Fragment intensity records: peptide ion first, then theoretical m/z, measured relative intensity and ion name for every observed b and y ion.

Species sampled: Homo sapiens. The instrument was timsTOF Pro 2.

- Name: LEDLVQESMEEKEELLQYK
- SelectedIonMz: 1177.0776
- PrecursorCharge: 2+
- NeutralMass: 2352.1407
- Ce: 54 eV
peak;m/z;rel. int.;assignment
1;358.161;71;b3
2;438.235;64;y3
3;551.319;100;y4
4;698.372;60;b6
5;793.445;32;y6
6;827.415;87;b7
7;914.447;38;b8
8;1174.530;28;b10
9;1179.626;88;y9
10;1303.572;29;b11
END

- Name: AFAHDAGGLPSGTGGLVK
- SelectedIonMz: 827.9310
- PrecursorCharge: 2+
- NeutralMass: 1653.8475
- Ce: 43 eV
peak;m/z;rel. int.;assignment
1;290.150;99;b3
2;359.265;39;y3
3;416.287;62;y4
4;427.209;31;b4
5;473.308;35;y5
6;542.236;81;b5
7;613.273;38;b6
8;631.377;50;y7
9;670.294;100;b7
10;727.316;57;b8
11;815.462;49;y9
12;840.400;36;b9
13;928.546;71;y10
14;985.568;47;y11
15;1042.589;26;y12
16;1113.626;26;y13
17;1228.653;26;y14
END

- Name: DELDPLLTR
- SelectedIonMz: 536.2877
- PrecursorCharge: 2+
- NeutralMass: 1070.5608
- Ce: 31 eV
peak;m/z;rel. int.;assignment
1;389.251;38;y3
2;473.188;6;b4
3;502.335;73;y4
4;599.388;100;y5
5;714.414;59;y6
6;827.499;24;y7
END

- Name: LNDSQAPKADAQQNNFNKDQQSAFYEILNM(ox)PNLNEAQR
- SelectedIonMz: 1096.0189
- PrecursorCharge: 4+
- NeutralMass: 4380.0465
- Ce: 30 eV
peak;m/z;rel. int.;assignment
1;175.119;4;y1
2;374.215;50;y3
3;471.244;67;y8^2+
4;544.761;100;y9^2+
5;601.783;100;y10^2+
6;617.300;47;y5
7;658.325;62;y11^2+
8;941.480;67;y8
9;1013.489;85;y17^2+
10;1202.558;57;y10
11;1533.713;57;b27^2+
END

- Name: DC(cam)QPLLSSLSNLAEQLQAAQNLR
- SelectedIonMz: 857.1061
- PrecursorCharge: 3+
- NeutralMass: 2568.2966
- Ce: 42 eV
peak;m/z;rel. int.;assignment
1;404.123;63;b3
2;530.305;56;y4
3;614.260;100;b5
4;672.379;98;y6
5;727.344;42;b6
6;1041.580;16;y9
7;1170.623;22;y10
8;1241.660;31;y11
END